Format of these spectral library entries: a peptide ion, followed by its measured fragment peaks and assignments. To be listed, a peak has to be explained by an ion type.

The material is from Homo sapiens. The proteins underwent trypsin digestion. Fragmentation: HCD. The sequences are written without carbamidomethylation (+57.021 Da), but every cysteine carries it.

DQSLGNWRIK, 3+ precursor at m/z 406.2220
101.07 7 Imm-Q, 129.10 100 y1-H2O, 130.09 44 y1-NH3, 147.11 58 y1, 159.09 27 Imm-W, 216.10 6 a2, 226.08 15 b2-H2O, 227.07 25 b2-NH3,
244.09 27 b2, 258.14 9 int SLG, 260.20 15 y2, 301.69 12 y4 2+, 350.20 9 y5-NH3 2+, 358.72 13 y5 2+, 378.71 15 y6-NH3 2+, 387.23 78 y6 2+,
399.27 6 y3-NH3, 416.30 18 y3, 443.77 25 y7 2+, 487.28 20 y8 2+, 514.25 12 int GNWR, 542.80 11 y9-NH3 2+, 543.30 12 y9-NH3 2+ isotope, 585.35 6 y4-NH3,
602.38 37 y4, 699.40 7 y5-NH3, 716.42 17 y5, 756.42 27 y6-NH3, 773.44 98 y6
Probability: 99%

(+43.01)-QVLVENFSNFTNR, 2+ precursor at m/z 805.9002
120.08 6 Imm-F, 144.08 10 a1, 158.09 3 y1-NH3, 172.07 70 b1, 175.12 29 y1, 185.17 6 int VL-CO, 201.12 2 int VE-CO, 213.16 6 int VL,
226.08 4 int EN-H2O, 229.12 4 int VE, 243.15 4 a2, 244.09 5 int EN, 254.11 7 b2-NH3, 262.12 3 int NF, 271.14 100 b2, 272.14 3 y2-NH3,
289.16 6 y2, 349.15 3 int NFS, 356.23 3 a3, 367.20 5 b3-NH3, 372.20 2 y3-H2O, 384.22 31 b3, 390.21 7 y3, 391.16 4 int ENF,
483.29 5 b4, 537.28 8 y4, 651.32 8 y5, 721.33 3 y6-NH3, 738.35 19 y6, 873.45 3 b7, 885.42 16 y7, 981.45 3 y8-H2O,
982.43 6 y8-NH3, 999.46 25 y8, 1110.50 7 y9-H2O, 1111.48 8 y9-NH3, 1128.51 65 y9, 1209.58 2 y10-H2O, 1210.55 6 y10-NH3, 1221.60 4 b10,
1227.58 41 y10, 1340.66 18 y11, 1439.73 14 y12
Probability: 99%

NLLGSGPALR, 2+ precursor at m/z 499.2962
175.12 16 y1, 185.13 1 int AL, 200.14 65 a2, 228.14 29 b2, 271.18 2 y2-NH3, 282.18 3 int PAL, 288.20 13 y2, 323.21 2 b3-H2O,
324.19 2 b3-NH3, 341.22 17 b3, 376.73 2 y8-H2O 2+, 456.29 6 y4, 513.32 6 y5, 600.35 14 y6, 640.35 3 y7-NH3, 657.37 100 y7,
770.45 83 y8
Probability: 99%

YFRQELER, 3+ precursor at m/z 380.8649
112.09 1 Imm-R-NH3, 120.08 17 Imm-F, 136.08 74 Imm-Y, 157.11 2 y1-H2O, 158.09 3 y1-NH3, 175.12 23 y1, 283.14 9 a2, 286.15 2 y2-H2O,
304.16 7 y2, 407.22 3 y6-NH3 2+, 415.73 31 y6 2+, 417.25 9 y3, 480.26 4 y7-H2O 2+, 480.75 14 y7-NH3 2+, 489.26 100 y7 2+, 561.28 4 int FRQE,
657.32 5 y5-NH3, 674.35 11 y5, 724.35 3 b5
Probability: 99%